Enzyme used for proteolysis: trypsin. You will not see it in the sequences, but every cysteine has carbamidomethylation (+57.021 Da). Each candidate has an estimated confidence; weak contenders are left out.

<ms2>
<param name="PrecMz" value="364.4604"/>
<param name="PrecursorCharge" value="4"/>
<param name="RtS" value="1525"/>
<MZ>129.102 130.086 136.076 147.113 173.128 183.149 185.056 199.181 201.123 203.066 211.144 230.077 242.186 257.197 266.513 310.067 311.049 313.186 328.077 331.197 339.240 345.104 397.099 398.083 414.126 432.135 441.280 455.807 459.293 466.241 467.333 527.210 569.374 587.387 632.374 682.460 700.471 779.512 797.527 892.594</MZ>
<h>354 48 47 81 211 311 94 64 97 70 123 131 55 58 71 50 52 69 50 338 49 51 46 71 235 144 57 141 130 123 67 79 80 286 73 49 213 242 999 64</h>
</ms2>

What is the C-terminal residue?
Lysine, i.e. K.

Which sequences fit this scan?
NDDSILPLKKPSK (99%)

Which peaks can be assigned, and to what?
129.102 [y1-H2O], 130.086 [y1-NH3], 147.113 [y1], 173.128 [internal SI-CO], 183.149 [internal LP-CO], 185.056 [internal DS-H2O], 201.123 [internal SI], 203.066 [internal DS], 211.144 [internal LP], 230.077 [b2], 242.186 [internal LK], 257.197 [internal KK], 266.513 [y7+++], 313.186 [y3-H2O], 328.077 [b3-NH3], 331.197 [y3], 339.240 [internal PLK], 345.104 [b3], 414.126 [b4-H2O], 432.135 [b4], 441.280 [y4-H2O], 455.807 [y8++], 459.293 [y4], 467.333 [internal PLKK], 527.210 [b5-H2O], 569.374 [y5-H2O], 587.387 [y5], 682.460 [y6-H2O], 700.471 [y6], 779.512 [y7-H2O], 797.527 [y7], 892.594 [y8-H2O]

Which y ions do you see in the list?
y1, y3, y4, y5, y6, y7 and y8.